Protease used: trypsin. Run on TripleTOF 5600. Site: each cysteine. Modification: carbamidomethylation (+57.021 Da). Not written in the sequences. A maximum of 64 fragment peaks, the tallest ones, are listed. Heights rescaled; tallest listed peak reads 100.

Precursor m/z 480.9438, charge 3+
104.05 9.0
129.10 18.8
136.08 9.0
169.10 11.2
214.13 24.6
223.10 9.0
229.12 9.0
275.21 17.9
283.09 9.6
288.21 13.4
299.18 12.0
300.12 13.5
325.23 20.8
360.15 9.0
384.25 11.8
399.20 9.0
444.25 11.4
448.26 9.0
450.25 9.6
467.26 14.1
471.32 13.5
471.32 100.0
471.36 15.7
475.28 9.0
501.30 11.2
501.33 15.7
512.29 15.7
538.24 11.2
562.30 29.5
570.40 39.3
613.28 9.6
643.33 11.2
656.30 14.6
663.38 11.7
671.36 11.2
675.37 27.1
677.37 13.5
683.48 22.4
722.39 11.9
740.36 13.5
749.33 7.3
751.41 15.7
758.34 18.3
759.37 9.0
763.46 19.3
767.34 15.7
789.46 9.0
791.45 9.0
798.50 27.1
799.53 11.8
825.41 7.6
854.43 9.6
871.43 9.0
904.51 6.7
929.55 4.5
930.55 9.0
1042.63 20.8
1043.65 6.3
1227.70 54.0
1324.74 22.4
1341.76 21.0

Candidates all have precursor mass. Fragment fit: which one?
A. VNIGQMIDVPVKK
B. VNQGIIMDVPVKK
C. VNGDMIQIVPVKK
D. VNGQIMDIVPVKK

Option D. Matched b and y fragment ions: 10 for A, 10 for B, 8 for C and 14 for D.

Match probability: 0.99
Assignments:
- 104.05: imm(M)
- 229.12: DI internal
- 275.21: y2
- 299.18: GQI internal
- 399.20: b4
- 471.32: y4
- 512.29: b5
- 570.40: y5
- 643.33: b6
- 683.48: y6
- 758.34: b7
- 798.50: y7
- 871.43: b8
- 929.55: y8
- 1042.63: y9
- 1227.70: y11
- 1324.74: y12-17
- 1341.76: y12